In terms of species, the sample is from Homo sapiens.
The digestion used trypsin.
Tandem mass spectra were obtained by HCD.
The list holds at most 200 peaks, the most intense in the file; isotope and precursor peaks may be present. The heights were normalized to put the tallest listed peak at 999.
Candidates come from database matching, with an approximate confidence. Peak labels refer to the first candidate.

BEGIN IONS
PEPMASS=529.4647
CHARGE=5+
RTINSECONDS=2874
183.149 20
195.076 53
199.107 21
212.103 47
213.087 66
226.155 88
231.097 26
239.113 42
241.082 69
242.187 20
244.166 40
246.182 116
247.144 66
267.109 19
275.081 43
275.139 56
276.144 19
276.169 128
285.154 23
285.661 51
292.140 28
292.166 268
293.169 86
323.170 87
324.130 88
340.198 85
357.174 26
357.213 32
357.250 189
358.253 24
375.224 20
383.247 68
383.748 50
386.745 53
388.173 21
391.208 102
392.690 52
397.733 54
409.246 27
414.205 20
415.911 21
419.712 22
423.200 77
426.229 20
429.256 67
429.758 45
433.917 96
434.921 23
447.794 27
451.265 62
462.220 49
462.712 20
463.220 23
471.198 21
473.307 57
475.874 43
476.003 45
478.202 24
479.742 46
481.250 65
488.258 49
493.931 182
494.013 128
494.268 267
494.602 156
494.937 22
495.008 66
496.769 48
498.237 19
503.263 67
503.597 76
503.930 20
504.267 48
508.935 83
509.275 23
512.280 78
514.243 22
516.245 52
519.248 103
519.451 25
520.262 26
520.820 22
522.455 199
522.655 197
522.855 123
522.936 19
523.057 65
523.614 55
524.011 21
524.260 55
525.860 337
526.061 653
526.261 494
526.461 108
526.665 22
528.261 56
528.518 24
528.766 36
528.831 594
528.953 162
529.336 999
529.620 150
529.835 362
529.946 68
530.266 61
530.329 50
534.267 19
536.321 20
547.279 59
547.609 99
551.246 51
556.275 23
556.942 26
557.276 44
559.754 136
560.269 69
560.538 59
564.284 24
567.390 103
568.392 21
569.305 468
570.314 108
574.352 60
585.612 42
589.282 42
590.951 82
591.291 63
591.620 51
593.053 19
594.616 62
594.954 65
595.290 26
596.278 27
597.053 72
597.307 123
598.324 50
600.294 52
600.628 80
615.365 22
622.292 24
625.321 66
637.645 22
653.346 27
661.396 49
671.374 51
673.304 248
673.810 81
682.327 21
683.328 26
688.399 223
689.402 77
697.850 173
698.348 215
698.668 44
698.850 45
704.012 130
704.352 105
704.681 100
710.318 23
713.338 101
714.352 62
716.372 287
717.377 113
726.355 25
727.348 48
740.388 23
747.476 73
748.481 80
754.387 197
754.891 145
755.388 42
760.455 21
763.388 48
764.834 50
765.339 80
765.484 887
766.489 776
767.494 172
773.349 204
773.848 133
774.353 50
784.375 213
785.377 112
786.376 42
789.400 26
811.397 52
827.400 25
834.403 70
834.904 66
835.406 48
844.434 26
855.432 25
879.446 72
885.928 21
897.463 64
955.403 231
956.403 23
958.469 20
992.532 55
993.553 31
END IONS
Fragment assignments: y2 +VK 246.182, y3 +E 375.224, y4 +H 512.280, y5 +G 569.305, y5²⁺ 285.154, y6 +F 716.372, y7 +Q 844.434, y8 +N 958.469, y8²⁺ 479.742, y9²⁺ +C[+57.0215] 559.754, y13²⁺ 773.349, y15²⁺ +PK 885.928, y15³⁺ 590.951, y18³⁺ +PNK 704.012, b10²⁺ 598.324, b13²⁺ +C[+57.0215]GL 763.388, b15³⁺ +C[+57.0215]N 600.628, y3-H2O 357.213, y4-H2O 494.268, y7-NH3 827.400, y7-NH3²⁺ 414.205, y9-NH3²⁺ 551.246, y13-NH3²⁺ 764.834, b2-H2O 241.082, b4-H2O 516.245, b6-H2O 727.348, b7-H2O 855.432, b12-H2O²⁺ 697.850, b12-NH3²⁺ 698.348, b13-H2O²⁺ 754.387, b14-H2O²⁺ 834.403, a2 231.097, p-H2O⁵⁺ 525.860, p-NH3⁵⁺ 526.061, internal-GHE 324.130, internal-KPN 340.198, internal-GHEV 423.200, internal-FGHE 471.198, internal-PKPC[+57.0215]GL 653.346, p-NH3⁵⁺+i 526.261, p-NH3⁵⁺+2i 526.461, p-NH3⁵⁺+3i 526.665, y15³⁺+i 591.291, y15³⁺+2i 591.620, b12-NH3²⁺+i 698.850, y18³⁺+i 704.352, y18³⁺+2i 704.681, y6+i 717.377, b13-H2O²⁺+i 754.891, b13-H2O²⁺+2i 755.388, y13-NH3²⁺+i 765.339, y13²⁺+i 773.848, y13²⁺+2i 774.353, b14-H2O²⁺+i 834.904, b14-H2O²⁺+2i 835.406
Possible peptides:
1. EEFKPNKPKPC[+57.0215]GLC[+57.0215]NQFGHEVK (confidence 99%)
Formula: C116H179N33O34S2
Cleavages seen: 12 of 21
Precursor neutral mass: 2642.287 Da